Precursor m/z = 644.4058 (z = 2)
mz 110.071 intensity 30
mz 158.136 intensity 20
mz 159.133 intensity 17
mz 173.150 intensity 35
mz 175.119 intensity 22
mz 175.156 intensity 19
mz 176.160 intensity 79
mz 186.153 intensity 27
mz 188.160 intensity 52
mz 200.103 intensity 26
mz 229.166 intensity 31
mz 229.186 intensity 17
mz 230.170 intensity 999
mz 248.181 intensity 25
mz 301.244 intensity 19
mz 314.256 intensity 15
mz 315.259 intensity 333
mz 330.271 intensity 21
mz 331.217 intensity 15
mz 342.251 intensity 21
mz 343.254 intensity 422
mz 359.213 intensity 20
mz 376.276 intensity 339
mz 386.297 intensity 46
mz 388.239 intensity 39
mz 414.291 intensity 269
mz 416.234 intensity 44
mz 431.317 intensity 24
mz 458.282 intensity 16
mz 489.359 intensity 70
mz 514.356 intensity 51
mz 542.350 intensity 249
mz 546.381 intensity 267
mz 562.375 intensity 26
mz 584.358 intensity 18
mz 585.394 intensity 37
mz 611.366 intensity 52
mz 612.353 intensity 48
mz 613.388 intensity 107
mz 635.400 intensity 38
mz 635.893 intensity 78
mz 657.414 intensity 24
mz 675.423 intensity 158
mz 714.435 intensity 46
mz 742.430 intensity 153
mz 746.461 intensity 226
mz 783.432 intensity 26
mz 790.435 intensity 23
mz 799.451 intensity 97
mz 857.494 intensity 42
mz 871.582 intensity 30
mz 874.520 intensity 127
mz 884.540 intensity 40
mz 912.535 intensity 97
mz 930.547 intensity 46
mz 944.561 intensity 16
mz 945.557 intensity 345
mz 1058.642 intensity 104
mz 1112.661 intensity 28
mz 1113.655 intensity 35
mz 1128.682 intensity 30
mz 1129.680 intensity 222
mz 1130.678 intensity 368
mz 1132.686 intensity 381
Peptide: [+229.1629]-IAQAEGLK[+229.1629]
Conf.: 99%
Could also be: none
PTMs: a TMT 6/10/11-plex tag on the N-terminus and a TMT 6/10/11-plex tag on K8
Molecular formula: C52[13C]8H104N12[15N]2O16
Explained intensity: 69%
Organism: Rattus norvegicus
Measured neutral mass: 1286.797 Da
Order taken from the database: none
Identified fragments:
mz 110.071 intensity 30 <?>
mz 158.136 intensity 20 <?>
mz 159.133 intensity 17 <?>
mz 173.150 intensity 35 <?>
mz 175.119 intensity 22 <?>
mz 175.156 intensity 19 <?>
mz 176.160 intensity 79 <?>
mz 186.153 intensity 27 <?>
mz 188.160 intensity 52 <?>
mz 200.103 intensity 26 <int AQ>
mz 229.166 intensity 31 <?>
mz 229.186 intensity 17 <?>
mz 230.170 intensity 999 <whole tag>
mz 248.181 intensity 25 <?>
mz 301.244 intensity 19 <?>
mz 314.256 intensity 15 <?>
mz 315.259 intensity 333 <a1>
mz 330.271 intensity 21 <?>
mz 331.217 intensity 15 <?>
mz 342.251 intensity 21 <?>
mz 343.254 intensity 422 <b1>
mz 359.213 intensity 20 <?>
mz 376.276 intensity 339 <y1>
mz 386.297 intensity 46 <a2>
mz 388.239 intensity 39 <?>
mz 414.291 intensity 269 <b2>
mz 416.234 intensity 44 <?>
mz 431.317 intensity 24 <?>
mz 458.282 intensity 16 <?>
mz 489.359 intensity 70 <y2>
mz 514.356 intensity 51 <a3>
mz 542.350 intensity 249 <b3>
mz 546.381 intensity 267 <y3>
mz 562.375 intensity 26 <?>
mz 584.358 intensity 18 <?>
mz 585.394 intensity 37 <a4>
mz 611.366 intensity 52 <?>
mz 612.353 intensity 48 <?>
mz 613.388 intensity 107 <b4>
mz 635.400 intensity 38 <p-H2O(2+)>
mz 635.893 intensity 78 <p-NH3(2+)>
mz 657.414 intensity 24 <y4-H2O>
mz 675.423 intensity 158 <y4>
mz 714.435 intensity 46 <a5>
mz 742.430 intensity 153 <b5>
mz 746.461 intensity 226 <y5>
mz 783.432 intensity 26 <?>
mz 790.435 intensity 23 <?>
mz 799.451 intensity 97 <b6>
mz 857.494 intensity 42 <y6-NH3>
mz 871.582 intensity 30 <?>
mz 874.520 intensity 127 <y6>
mz 884.540 intensity 40 <a7>
mz 912.535 intensity 97 <b7>
mz 930.547 intensity 46 <?>
mz 944.561 intensity 16 <?>
mz 945.557 intensity 345 <y7>
mz 1058.642 intensity 104 <?>
mz 1112.661 intensity 28 <?>
mz 1113.655 intensity 35 <?>
mz 1128.682 intensity 30 <?>
mz 1129.680 intensity 222 <?>
mz 1130.678 intensity 368 <?>
mz 1132.686 intensity 381 <?>

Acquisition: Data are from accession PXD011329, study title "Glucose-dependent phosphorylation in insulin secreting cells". This one is from Rattus norvegicus. Digest: trypsin. Mass spectrometer used: LTQ Orbitrap Elite.